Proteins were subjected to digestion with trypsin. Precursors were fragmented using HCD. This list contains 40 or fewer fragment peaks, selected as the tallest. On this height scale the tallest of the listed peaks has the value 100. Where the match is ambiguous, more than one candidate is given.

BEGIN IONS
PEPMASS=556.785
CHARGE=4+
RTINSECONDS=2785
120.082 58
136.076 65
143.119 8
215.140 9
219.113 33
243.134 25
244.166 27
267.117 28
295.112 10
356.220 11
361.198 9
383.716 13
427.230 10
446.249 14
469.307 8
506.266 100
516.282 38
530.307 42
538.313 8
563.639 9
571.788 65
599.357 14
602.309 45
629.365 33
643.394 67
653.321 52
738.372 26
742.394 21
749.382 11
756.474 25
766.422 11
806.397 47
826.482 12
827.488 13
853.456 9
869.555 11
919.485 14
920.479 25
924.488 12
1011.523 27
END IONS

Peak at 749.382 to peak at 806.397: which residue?
The difference is 57.015, which corresponds to glycine (G), residue mass 57.021.

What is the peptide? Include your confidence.
1. NM[Oxidation]RALFGLYMSASHIASNPK	99%

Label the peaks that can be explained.
m/z 244.166: y2
m/z 516.282: y5
m/z 629.365: y6
m/z 766.422: y7
m/z 383.716: y7^2+
m/z 853.456: y8
m/z 427.230: y8^2+
m/z 924.488: y9
m/z 1011.523: y10
m/z 506.266: y10^2+
m/z 571.788: y11^2+
m/z 653.321: y12^2+
m/z 738.372: y14^2+
m/z 602.309: b5
m/z 749.382: b6
m/z 806.397: b7
m/z 919.485: b8
m/z 538.313: b5-CH4SO
m/z 267.117: internal YM-CO
m/z 295.112: internal YM
m/z 120.082: F immonium
m/z 136.076: Y immonium

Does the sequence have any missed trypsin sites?
The peptide has 1, after R3.

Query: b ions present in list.
b5, b6, b7 and b8.

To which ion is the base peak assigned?
The peak at m/z 506.266 belongs to y10^2+, i.e. the last 10 residues (SASHIASNPK), charge 2+.